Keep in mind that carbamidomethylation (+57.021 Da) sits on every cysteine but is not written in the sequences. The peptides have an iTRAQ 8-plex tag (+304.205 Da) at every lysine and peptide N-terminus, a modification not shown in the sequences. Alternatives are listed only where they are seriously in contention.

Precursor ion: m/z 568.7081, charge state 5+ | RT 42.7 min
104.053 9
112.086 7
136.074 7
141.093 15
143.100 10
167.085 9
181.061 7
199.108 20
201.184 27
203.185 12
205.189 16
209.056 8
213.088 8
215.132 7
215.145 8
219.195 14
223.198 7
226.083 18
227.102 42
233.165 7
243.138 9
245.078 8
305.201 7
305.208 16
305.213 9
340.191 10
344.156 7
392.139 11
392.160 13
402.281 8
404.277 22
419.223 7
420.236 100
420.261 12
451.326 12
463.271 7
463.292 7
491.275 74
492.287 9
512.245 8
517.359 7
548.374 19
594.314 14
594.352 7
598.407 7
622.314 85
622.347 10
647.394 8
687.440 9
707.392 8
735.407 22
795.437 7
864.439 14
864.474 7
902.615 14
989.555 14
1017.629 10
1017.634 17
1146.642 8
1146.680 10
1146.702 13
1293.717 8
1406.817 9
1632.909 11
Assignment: DAMLENQTPELFEDVVRPK [confident]
Chemical formula: C111[13C]14H203N31[15N]2O39S
Calculated monoisotopic mass: 2838.5047 Da
Share of listed intensity explained: 55%
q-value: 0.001
Order taken from the database: N6-T8, P9-E10, L11-F12, V16-R17
What each peak is: {"b1": 420.236, "b3": 622.314, "b2": 491.275, "internal-PE": 227.102, "b4": 735.407, "internal-TP": 199.108, "y2": 548.374, "y6": 1017.634, "a3": 594.314, "b5": 864.439, "y5": 902.615, "y1": 451.326, "y11": 1632.909, "y7": 1146.680, "y9": 1406.817, "immonium M": 104.053, "cleaved tag": 305.213, "y3-17": 687.440, "internal-ED": 245.078, "y4(2+)": 402.281, "immonium R-17": 112.086, "internal-NQT": 344.156}

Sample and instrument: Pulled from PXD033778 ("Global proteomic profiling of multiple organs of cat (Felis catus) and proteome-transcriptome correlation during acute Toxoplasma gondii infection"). Organism(s): Felis catus. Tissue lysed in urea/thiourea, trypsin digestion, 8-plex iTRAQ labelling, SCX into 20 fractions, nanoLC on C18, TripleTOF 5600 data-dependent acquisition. Conditions of this sample: time: 7 days post-infection. Digestion: trypsin. The instrument used was TripleTOF 5600.